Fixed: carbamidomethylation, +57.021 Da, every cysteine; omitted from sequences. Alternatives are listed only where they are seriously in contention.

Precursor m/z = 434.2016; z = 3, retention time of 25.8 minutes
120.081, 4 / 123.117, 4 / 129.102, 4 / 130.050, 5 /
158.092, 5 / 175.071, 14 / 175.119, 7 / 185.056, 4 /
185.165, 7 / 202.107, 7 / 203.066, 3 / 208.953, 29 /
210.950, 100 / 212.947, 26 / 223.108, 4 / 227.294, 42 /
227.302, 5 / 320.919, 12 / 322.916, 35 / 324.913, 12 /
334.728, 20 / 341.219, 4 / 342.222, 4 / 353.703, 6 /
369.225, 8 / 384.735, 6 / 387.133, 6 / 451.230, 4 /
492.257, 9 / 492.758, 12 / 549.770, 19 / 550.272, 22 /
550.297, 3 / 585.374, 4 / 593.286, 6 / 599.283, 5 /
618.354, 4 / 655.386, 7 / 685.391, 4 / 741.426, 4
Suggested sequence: DSDNYRVFER
Confidence in the match: 0.99
Calculated monoisotopic mass: 1299.5844 Da
Error: -1.1 ppm
Explained intensity: 22%
Cleavages seen: 7 of 9
From protein: Endoplasmic reticulum resident protein 44 (ERP44, Q9BS26)
Protein positions: 171-180
Organism: Homo sapiens
Neutral mass: 1299.583 Da
Order not shown by the fragments: N4-Y5, F8-E9
Assigned peaks: 120.081: Imm-F, 158.092: y1-NH3, 175.071: a2, 175.119: y1, 185.056: b2-H2O, 203.066: b2, 353.703: y5++, 451.230: y3, 492.257: y7++, 549.770: y8++, 550.272: y8++ isotope, 550.297: y4, 593.286: y9++

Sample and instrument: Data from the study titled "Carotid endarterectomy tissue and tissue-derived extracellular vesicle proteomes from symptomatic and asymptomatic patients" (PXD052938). The sample was sourced from Homo sapiens. Protein digestion was performed with trypsin. Data were collected with HCD fragmentation on Orbitrap Exploris 480.